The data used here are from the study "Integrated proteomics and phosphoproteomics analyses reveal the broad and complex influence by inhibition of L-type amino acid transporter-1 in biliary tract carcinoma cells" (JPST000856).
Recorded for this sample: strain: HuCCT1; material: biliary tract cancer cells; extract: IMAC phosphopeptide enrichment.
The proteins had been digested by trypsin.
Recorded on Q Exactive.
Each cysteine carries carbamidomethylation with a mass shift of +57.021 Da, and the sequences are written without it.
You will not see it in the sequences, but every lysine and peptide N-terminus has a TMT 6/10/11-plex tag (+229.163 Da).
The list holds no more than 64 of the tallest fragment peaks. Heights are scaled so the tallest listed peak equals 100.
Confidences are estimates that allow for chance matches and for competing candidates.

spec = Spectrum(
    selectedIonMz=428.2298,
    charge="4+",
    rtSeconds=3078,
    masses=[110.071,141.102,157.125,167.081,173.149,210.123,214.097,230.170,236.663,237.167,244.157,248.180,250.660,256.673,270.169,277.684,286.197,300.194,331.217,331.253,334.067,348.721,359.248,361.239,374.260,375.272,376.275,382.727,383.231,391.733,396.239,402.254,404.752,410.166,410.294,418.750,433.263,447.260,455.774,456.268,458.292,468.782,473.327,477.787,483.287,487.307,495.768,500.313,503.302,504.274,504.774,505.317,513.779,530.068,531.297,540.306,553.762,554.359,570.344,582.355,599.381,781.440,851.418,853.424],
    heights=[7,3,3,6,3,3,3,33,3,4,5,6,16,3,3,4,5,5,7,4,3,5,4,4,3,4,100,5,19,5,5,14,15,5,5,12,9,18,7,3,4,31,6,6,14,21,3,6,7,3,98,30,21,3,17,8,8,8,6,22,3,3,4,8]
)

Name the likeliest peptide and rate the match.
NRVPS(+79.97)AGDVEK
Probability: 0.99
Next best: none

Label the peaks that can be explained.
376.275 is y1, 505.317 is y2, 500.313 is b2, 250.660 is b2++, 599.381 is b3, 300.194 is b3++, 348.721 is b4++, 553.762 is b8++, 359.248 is y1-NH3, 487.307 is y2-H2O, 244.157 is y2-H2O++, 483.287 is b2-NH3, 582.355 is b3-NH3, 383.231 is b5-H3PO4++, 418.750 is b6-H3PO4++, 447.260 is b7-H3PO4++, 504.774 is b8-H3PO4++, 230.170 is whole tag

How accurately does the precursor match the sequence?
The error is -0.8 ppm relative to the theoretical m/z of 428.2302.

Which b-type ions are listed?
b2, b3, b4 and b8.

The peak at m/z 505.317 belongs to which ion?
The m/z 505.317 peak is y2, meaning the last 2 residues (EK), charge 1+.